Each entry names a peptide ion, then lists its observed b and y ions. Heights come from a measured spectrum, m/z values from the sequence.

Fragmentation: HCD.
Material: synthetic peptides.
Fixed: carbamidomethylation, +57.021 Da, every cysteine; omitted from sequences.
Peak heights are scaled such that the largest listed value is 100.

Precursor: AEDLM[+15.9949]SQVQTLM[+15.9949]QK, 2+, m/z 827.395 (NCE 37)
147.113	7	y1
201.087	37	b2
275.171	13	y2
316.114	100	b3
422.207	45	y3
429.198	12	b4
535.291	18	y4
576.233	6	b5
636.339	23	y5
663.265	2	b6
764.397	14	y6
791.324	2	b7
863.466	13	y7
890.392	2	b8
991.524	3	y8
1078.556	12	y9
1225.592	2	y10

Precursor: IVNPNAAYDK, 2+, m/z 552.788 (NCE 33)
147.113	31	y1
213.160	56	b2
262.140	16	y2
327.203	12	b3
389.690	31	y7^2
425.203	23	y3
446.712	3	y8^2
496.240	26	y4
567.277	28	y5
681.320	19	y6
778.373	100	y7
892.416	77	y8
991.484	13	y9

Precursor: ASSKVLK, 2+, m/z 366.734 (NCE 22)
147.113	44	y1
159.076	39	b2
260.197	12	y2
287.700	22	y5^2
331.216	93	y6^2
359.265	12	y3
374.203	5	b4
473.272	19	b5
487.360	11	y4
574.392	100	y5
586.356	32	b6
661.424	60	y6

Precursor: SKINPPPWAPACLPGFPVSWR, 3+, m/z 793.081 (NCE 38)
175.119	14	y1
216.134	4	b2
274.153	4	y4^2
319.187	2	b6^2
322.679	4	y5^2
329.218	2	b3
361.198	3	y2
443.261	5	b4
448.230	7	y3
473.251	3	y8^2
496.272	3	b9^2
540.314	5	b5
544.798	2	b10^2
547.299	6	y4
637.367	3	b6
644.352	42	y5
660.332	2	b12^2
791.420	7	y6
848.441	20	y7
920.499	5	b8
945.494	100	y8
991.536	17	b9
1058.578	6	y9
1159.626	2	b11
1218.609	5	y10
1289.646	2	y11
1319.656	2	b12
1386.699	6	y12

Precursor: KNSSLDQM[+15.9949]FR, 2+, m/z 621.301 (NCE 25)
175.119	5	y1
243.145	21	b2
322.187	3	y2
330.177	6	b3
530.293	11	b5
557.253	11	y9^2
597.281	64	y4
645.320	50	b6
712.308	30	y5
825.392	20	y6
912.424	24	y7
999.456	66	y8
1113.499	100	y9

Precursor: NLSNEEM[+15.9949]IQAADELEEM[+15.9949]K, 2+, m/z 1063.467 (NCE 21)
147.113	8	y1
228.134	16	b2
294.148	21	y2
315.166	6	b3
423.191	31	y3
429.209	8	b4
552.233	40	y4
558.252	26	b5
665.317	27	y5
687.294	19	b6
794.360	22	y6
834.330	25	b7
906.387	27	y15^2
909.387	59	y7
947.414	47	b8
949.903	100	y16^2
980.424	65	y8
1006.445	20	y17^2
1051.461	92	y9
1075.472	48	b9
1146.510	33	b10
1179.520	88	y10
1217.547	29	b11
1292.604	28	y11
1332.574	13	b12
1439.639	33	y12
1461.616	11	b13
1568.682	29	y13
1574.700	19	b14
1697.724	13	y14
1703.743	13	b15
1811.767	12	y15
1832.786	9	b16
1898.799	6	y16

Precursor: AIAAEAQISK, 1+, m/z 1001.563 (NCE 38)
147.113	11	y1
185.128	60	b2
234.145	40	y2
256.166	100	b3
327.203	39	b4
347.229	19	y3
456.245	30	b5
475.287	8	y4
527.282	18	b6
546.325	11	y5
655.341	5	b7
675.367	3	y6
746.404	2	y7
817.441	2	y8

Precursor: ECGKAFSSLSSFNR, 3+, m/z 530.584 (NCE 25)
175.119	2	y1
262.135	2	y4^2
289.162	4	y2
290.081	3	b2
305.651	8	y5^2
362.193	4	y6^2
434.187	2	b8^2
436.230	18	y3
490.729	2	b9^2
523.262	40	y4
534.245	1	b10^2
610.294	100	y5
650.836	12	y12^2
693.302	2	b6
723.378	10	y6
730.851	3	y13^2
780.334	2	b7
810.410	5	y7
867.367	8	b8
897.442	10	y8
980.451	2	b9

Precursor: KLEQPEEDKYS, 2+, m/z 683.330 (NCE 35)
106.050	20	y1
242.186	27	b2
269.113	100	y2
371.229	40	b3
397.208	40	y3
499.287	53	b4
512.235	40	y4
549.277	13	b9^2
630.809	77	b10^2
641.278	10	y5
725.383	30	b6
854.425	60	b7
867.373	80	y7
969.452	63	b8
1097.547	47	b9
1237.558	7	y10

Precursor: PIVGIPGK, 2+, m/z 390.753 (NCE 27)
147.113	25	y1
204.134	7	y2
211.144	40	b2
301.187	100	y3
310.213	5	b3
367.234	11	b4
414.271	4	y4
471.293	17	y5
480.318	5	b5
570.361	69	y6
683.445	19	y7